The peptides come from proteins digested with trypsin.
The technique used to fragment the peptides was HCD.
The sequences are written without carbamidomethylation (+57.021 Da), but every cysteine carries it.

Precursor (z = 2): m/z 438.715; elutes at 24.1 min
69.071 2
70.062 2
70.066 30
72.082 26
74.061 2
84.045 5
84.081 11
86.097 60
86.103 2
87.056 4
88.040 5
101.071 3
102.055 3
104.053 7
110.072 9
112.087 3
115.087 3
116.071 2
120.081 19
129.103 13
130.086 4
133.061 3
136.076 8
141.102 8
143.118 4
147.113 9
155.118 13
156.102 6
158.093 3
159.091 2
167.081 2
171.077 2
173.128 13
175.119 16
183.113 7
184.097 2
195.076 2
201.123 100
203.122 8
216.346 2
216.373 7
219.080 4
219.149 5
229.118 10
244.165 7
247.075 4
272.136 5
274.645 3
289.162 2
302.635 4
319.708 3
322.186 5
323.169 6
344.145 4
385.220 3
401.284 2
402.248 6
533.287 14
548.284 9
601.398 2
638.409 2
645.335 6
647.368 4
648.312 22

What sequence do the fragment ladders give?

Neutral precursor mass: 875.415 Da, from m/z 438.715 at charge 2+.

y fragments, read from the C-terminus, starting with one water and one proton (19.018):
y1 175.119: +156.101 = R
y2 289.162: +114.043 = N
y3 402.248: +113.086 = L/I
y4 533.287: +131.039 = M
y5 648.312: +115.025 = D
From the final y ion to the whole peptide (MH+): 228.11 = a gap that fits D + L/I, or E + V, or M + P (order open)

b series, reading in from the N-terminus, initial value a proton (1.007):
b2 229.118: +228.111 = a gap that fits D + L/I, or E + V, or M + P (order open)
b3 344.145: +115.027 = D

Sequence with mass gaps: (228.111 Da)DMLNR. I and L are not distinguished.

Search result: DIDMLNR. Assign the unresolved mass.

Gap 228.111 -> DI (228.111)
Its calculated mass is 875.417 Da, and the precursor gives 875.415.

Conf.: confident, 99%
Interpreted peaks: 86.10 is L/I immonium, 87.06 is N immonium, 88.04 is a1, 104.05 is M immonium, 112.09 is R-NH3 immonium, 158.09 is y1-NH3, 175.12 is y1, 201.12 is a2, 219.08 is DM-CO internal, 229.12 is b2, 247.08 is DM internal, 272.14 is y2-NH3, 289.16 is y2, 344.15 is b3, 385.22 is y3-NH3, 402.25 is y3, 533.29 is y4, 648.31 is y5